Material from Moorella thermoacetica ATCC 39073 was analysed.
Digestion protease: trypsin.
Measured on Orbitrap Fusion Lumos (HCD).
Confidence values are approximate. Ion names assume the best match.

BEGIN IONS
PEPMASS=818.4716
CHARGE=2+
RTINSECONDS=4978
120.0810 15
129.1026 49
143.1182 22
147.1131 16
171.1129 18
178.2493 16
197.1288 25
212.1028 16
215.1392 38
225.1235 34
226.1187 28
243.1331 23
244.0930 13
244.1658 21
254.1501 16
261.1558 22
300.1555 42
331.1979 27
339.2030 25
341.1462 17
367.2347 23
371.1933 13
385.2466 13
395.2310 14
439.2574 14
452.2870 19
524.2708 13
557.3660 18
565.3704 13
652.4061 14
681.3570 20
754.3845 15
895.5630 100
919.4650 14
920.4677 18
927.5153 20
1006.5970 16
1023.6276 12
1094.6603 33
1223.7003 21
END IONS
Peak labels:
y1	147.1131
y2	244.1658
y3	331.1979
y5	557.3660
y8	895.5630
y9	1023.6276
y10	1094.6603
y11	1223.7003
b2	243.1331
b3	300.1555
y1-H2O	129.1026
y9-NH3	1006.5970
b2-H2O	225.1235
b4-H2O	395.2310
b5-H2O	524.2708
a2	215.1392
int. LG-CO	143.1182
int. LG	171.1129
int. QP	226.1187
int. PQI	339.2030
int. GLEA	371.1933
int. PQIL	452.2870
int. PQILL	565.3704
int. PQILLS	652.4061
Candidates:
1) ELGLEAQPQILLSPK - 0.99
Calculated mass: 1634.9243 Da | Mass error: +2.6 ppm | Backbone bonds with an ion: 10 of 14 | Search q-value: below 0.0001 | Precursor neutral mass: 1634.929 Da | Order not fixed by the main ion series: E1-L2, P8-I10